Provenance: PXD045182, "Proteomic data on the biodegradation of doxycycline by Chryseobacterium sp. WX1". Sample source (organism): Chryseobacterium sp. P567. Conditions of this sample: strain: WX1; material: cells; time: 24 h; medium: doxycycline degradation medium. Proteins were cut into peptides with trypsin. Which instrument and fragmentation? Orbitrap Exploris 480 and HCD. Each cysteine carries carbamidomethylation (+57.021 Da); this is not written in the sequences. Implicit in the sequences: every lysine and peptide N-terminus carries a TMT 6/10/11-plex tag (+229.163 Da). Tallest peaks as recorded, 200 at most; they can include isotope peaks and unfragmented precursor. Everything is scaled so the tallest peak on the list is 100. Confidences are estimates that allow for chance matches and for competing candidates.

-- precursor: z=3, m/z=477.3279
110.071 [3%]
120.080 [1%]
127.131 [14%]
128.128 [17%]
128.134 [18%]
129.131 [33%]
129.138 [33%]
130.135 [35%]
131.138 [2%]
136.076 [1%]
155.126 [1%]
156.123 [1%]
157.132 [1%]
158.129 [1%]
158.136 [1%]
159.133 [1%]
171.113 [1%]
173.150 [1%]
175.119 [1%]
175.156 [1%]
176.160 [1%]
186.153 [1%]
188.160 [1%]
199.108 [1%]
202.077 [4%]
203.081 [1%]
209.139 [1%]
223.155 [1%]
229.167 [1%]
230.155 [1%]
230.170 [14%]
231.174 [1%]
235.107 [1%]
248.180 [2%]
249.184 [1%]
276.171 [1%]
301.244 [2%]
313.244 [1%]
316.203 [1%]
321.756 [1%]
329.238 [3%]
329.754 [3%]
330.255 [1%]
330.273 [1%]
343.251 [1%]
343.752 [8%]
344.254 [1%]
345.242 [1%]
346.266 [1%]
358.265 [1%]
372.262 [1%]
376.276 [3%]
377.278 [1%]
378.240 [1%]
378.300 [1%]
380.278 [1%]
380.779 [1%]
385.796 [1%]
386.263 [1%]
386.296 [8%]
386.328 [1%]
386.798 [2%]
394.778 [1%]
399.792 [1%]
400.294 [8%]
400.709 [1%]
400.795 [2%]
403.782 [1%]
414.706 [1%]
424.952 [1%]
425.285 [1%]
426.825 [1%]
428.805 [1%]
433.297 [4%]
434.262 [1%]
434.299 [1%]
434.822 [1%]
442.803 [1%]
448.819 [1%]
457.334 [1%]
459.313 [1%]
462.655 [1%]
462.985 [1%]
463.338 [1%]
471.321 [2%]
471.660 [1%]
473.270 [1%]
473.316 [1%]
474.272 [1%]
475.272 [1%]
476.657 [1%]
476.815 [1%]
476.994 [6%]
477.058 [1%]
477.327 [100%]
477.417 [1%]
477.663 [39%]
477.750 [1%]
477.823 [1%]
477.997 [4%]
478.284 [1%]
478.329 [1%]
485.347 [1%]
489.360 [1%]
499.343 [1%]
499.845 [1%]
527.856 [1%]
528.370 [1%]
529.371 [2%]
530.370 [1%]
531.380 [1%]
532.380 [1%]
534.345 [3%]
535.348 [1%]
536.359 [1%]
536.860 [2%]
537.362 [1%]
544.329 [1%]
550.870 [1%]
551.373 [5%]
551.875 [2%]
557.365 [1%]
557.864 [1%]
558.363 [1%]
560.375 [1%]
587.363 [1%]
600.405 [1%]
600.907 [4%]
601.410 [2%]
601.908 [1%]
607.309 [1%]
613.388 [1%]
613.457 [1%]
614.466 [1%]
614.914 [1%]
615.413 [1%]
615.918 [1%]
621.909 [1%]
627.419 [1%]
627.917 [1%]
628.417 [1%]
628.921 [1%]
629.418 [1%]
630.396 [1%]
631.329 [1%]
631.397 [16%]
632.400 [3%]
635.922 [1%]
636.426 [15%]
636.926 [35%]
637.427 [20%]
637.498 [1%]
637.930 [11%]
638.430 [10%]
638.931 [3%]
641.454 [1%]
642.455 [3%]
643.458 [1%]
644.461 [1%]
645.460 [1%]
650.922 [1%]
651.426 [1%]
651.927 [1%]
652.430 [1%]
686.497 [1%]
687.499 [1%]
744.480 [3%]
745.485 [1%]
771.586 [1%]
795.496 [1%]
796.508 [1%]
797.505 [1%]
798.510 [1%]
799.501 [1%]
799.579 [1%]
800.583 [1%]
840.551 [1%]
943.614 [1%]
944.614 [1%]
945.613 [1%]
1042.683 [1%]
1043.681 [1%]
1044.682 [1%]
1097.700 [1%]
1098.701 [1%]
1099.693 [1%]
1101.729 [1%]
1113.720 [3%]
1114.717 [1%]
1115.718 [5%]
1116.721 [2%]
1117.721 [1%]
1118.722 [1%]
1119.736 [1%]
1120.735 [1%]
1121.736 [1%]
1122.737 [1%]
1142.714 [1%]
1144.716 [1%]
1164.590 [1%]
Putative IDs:
1. VKLPTGK (confidence 99%)
Modifications: only the fixed ones; Formula: C58[13C]12H123N12[15N]3O15; Monoisotopic mass: 1428.9637 Da; Mass error: -1.3 ppm; Matched intensity: 65%; Bonds covered: 6 of 6; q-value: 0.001; Neutral mass: 1428.962 Da; Residues whose order the peaks leave open: none
Explained peaks:
reporter: 127.131
reporter: 128.128
reporter: 128.134
reporter: 129.131
reporter: 129.138
reporter: 130.135
reporter: 131.138
whole tag: 230.170
whole tag isotope: 231.174
a1: 301.244
y4++: 316.203
b1: 329.238
b2++: 343.752
b2++ isotope: 344.254
y1-H2O: 358.265
y1: 376.276
y1 isotope: 377.278
b3++: 400.294
b3++ isotope: 400.795
y2: 433.297
y2 isotope: 434.299
b4++: 448.819
p-H2O+++: 471.321
p-H2O+++ isotope: 471.660
p+++: 477.327
p+++ isotope: 477.663
p+++ 2nd isotope: 477.997
p+++ 3rd isotope: 478.329
b5++: 499.343
b5++ isotope: 499.845
b6++: 527.856
y3: 534.345
y3 isotope: 535.348
y6++: 551.373
y6++ isotope: 551.875
y4-H2O: 613.388
y4: 631.397
y4 isotope: 632.400
b2: 686.497
b2 isotope: 687.499
y5: 744.480
y5 isotope: 745.485
a3: 771.586
b3: 799.579
b3 isotope: 800.583
y6: 1101.729